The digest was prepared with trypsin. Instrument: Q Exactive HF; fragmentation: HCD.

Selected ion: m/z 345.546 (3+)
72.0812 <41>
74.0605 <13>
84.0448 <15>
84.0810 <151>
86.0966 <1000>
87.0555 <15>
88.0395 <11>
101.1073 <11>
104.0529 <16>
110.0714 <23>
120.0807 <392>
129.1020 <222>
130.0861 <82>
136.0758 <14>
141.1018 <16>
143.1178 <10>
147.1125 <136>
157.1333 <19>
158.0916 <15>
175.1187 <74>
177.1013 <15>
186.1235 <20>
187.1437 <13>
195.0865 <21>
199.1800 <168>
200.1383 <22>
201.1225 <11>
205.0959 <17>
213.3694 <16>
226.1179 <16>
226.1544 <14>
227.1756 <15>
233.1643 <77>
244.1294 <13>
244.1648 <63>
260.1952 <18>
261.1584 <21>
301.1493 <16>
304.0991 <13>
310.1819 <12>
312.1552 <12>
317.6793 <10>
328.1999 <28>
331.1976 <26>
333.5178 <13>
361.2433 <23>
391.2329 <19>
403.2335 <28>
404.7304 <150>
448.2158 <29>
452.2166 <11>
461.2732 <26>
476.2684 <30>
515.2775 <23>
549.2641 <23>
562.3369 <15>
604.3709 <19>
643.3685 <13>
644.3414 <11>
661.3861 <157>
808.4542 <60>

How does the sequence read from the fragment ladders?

The precursor m/z of 345.546 at charge 3+ translates to a neutral mass of 1033.616 Da.

The y ladder begins at 19.018 (water plus a proton) and is read from the C-terminus:
y1 147.1125: +128.0947 = K
y2 260.1952: +113.0827 = L/I
y3 361.2433: +101.0481 = T
y4 476.2684: +115.0251 = D
y5 604.3709: +128.1025 = K
y6 661.3861: +57.0152 = G
y7 808.4542: +147.0681 = F
MH+ exceeds the last y ion by 226.17, corresponding to perhaps L/I + L/I

These steps get as far as (226.17 Da)FGKDTLK, leaving the gaps open. L is written for L/I.

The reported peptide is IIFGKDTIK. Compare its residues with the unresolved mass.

226.17 Da is II, whose residues add up to 226.168.
Total: 1033.617 Da calculated, 1033.616 Da from the precursor.

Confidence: 99%
Assigned peaks: 74.0605 [y1++], 84.0810 [immonium K-NH3], 86.0966 [immonium L/I], 88.0395 [immonium D], 101.1073 [immonium K], 120.0807 [immonium F], 129.1020 [y1-H2O+], 130.0861 [y1-NH3+], 147.1125 [y1+], 177.1013 [int. FG-CO], 186.1235 [int. GK], 199.1800 [a2+], 205.0959 [int. FG], 227.1756 [b2+], 233.1643 [int. IF-CO], 244.1294 [int. KD], 260.1952 [y2+], 261.1584 [int. IF], 301.1493 [int. GKD], 331.1976 [y6++], 361.2433 [y3+], 404.7304 [y7++], 448.2158 [int. FGKD], 461.2732 [y8++], 476.2684 [y4+], 604.3709 [y5+], 643.3685 [y6-H2O+], 661.3861 [y6+], 808.4542 [y7+]